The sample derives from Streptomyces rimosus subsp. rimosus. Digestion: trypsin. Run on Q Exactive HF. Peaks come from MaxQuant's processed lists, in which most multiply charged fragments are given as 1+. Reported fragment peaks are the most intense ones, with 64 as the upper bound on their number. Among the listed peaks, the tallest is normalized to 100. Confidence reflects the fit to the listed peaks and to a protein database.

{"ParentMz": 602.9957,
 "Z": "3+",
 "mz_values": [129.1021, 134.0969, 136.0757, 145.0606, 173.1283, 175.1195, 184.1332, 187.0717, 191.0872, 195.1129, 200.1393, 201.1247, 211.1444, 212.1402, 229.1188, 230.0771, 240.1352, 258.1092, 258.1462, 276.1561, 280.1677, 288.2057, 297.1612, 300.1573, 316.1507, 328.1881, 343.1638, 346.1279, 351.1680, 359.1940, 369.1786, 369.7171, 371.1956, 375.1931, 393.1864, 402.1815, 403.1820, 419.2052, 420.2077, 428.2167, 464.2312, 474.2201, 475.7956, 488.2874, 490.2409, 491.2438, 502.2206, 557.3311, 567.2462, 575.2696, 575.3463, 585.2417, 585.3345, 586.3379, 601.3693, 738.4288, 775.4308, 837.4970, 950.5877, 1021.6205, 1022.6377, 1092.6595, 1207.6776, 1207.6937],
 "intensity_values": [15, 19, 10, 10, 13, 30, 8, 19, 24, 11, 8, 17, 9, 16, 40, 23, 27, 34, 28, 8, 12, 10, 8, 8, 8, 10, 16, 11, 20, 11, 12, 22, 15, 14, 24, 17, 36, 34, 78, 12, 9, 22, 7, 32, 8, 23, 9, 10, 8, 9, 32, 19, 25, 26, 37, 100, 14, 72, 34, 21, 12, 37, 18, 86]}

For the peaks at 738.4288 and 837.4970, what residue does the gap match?
The peaks are 99.0682 apart, matching valine (V) with residue mass 99.0684.

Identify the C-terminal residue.
R, arginine.

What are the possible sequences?
GSIDNLDAALVHLLAER - 0.99

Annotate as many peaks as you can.
175.1195 y1 +R, 488.2874 y4 +LAE, 601.3693 y5 +L, 738.4288 y6 +H, 369.7171 y6++, 837.4970 y7 +V, 950.5877 y8 +L, 475.7956 y8++, 1021.6205 y9 +A, 1092.6595 y10 +A, 1207.6776 y11 +D, 775.4308 y14++ +DNL, 145.0606 b2 +GS, 258.1462 b3 +I, 240.1352 b3-H2O, 258.1092 int(DAA), 300.1573 int(LDA), 316.1507 int(SID), 343.1638 int(IDN), 371.1956 int(LDAA)

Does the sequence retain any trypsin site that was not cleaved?
Zero missed sites.